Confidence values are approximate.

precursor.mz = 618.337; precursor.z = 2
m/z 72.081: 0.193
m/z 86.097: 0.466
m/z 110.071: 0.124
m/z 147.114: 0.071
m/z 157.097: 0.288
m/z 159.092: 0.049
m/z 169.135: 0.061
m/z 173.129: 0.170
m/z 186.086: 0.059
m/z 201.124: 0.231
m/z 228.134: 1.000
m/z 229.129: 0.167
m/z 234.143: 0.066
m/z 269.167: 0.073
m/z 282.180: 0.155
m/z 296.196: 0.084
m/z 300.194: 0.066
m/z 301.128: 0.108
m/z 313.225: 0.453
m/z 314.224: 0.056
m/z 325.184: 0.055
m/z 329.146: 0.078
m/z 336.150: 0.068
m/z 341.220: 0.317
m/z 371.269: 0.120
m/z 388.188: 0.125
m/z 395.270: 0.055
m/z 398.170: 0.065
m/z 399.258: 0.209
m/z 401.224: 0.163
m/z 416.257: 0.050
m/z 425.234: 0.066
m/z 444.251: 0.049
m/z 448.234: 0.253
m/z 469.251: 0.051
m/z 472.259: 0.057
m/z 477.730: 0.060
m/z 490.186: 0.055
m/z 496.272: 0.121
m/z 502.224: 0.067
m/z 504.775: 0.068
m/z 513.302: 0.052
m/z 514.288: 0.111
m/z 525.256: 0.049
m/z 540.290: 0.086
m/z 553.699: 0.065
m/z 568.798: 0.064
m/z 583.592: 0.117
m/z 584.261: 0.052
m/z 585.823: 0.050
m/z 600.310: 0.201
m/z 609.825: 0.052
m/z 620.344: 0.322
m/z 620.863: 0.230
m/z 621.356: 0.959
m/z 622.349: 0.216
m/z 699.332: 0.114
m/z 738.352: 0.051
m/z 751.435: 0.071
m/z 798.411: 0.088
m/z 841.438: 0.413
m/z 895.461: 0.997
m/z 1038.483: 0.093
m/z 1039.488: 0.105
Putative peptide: VGALPVVDHNSK - 0.99
Chemical formula: C54H90N16O17 | Bond coverage: 9 of 11 | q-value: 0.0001 | Observed mass: 1234.659 Da | Order taken from the database: V7-D8, H9-N10
What each peak is: 147.114 [y1], 234.143 [y2], 699.332 [y6], 798.411 [y7], 895.461 [y8], 448.234 [y8(2+)], 504.775 [y9(2+)], 540.290 [y10(2+)], 568.798 [y11(2+)], 157.097 [b2], 228.134 [b3], 341.220 [b4], 751.435 [b8], 496.272 [y9-NH3(2+)], 313.225 [a4], 609.825 [p-NH3(2+)], 282.180 [int(ALP)], 296.196 [int(PVV)], 72.081 [immonium V], 86.097 [immonium L/I], 110.071 [immonium H]

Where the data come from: The analysed material came from Methylotuvimicrobium alcaliphilum 20Z. Recorded for this sample: material: cells; medium: Pi medium with methane. Digest: trypsin. The experiment used 6550 iFunnel Q-TOF LC/MS as its mass spectrometer.